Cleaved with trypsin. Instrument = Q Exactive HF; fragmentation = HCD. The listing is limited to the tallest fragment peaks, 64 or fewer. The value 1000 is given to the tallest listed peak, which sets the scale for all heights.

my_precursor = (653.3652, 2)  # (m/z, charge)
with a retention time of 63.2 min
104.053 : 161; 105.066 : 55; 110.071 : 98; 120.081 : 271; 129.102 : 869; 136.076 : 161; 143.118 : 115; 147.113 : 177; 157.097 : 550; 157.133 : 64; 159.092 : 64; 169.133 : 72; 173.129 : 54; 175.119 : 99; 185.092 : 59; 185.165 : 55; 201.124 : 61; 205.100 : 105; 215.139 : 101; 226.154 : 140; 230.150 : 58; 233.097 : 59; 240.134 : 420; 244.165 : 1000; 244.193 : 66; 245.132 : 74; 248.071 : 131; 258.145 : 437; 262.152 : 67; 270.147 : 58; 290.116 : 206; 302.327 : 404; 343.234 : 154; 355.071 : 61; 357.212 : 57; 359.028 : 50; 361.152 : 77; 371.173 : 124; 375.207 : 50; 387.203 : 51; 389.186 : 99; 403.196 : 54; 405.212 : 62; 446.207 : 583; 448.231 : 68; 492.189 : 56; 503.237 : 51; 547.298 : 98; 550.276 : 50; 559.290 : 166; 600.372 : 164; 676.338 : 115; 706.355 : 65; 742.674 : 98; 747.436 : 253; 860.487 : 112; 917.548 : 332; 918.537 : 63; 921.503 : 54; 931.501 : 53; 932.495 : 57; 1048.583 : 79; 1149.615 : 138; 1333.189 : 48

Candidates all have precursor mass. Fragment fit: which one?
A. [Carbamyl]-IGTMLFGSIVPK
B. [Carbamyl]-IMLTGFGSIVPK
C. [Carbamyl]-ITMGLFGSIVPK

Select C ([Carbamyl]-ITMGLFGSIVPK). Matched b and y ions per candidate: 10 for A, 9 for B and 13 for C.

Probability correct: 0.90
Peaks accounted for: 147.11 -> y1 +K, 244.17 -> y2 +P, 343.23 -> y3 +V, 600.37 -> y6 +GSI, 747.44 -> y7 +F, 917.55 -> y9 +GL, 1048.58 -> y10 +M, 157.10 -> b1 +[Carbamyl]-I, 258.15 -> b2 +T, 389.19 -> b3 +M, 446.21 -> b4 +G, 559.29 -> b5 +L, 706.36 -> b6 +F, 226.15 -> y2-H2O, 240.13 -> b2-H2O, 371.17 -> b3-H2O, 129.10 -> a1, 230.15 -> a2, 173.13 -> internal SI-CO, 201.12 -> internal SI, 205.10 -> internal TM-CO, 233.10 -> internal TM, 290.12 -> internal TMG, 357.21 -> internal GSIV, 405.21 -> internal LFGS, 104.05 -> M immonium, 120.08 -> F immonium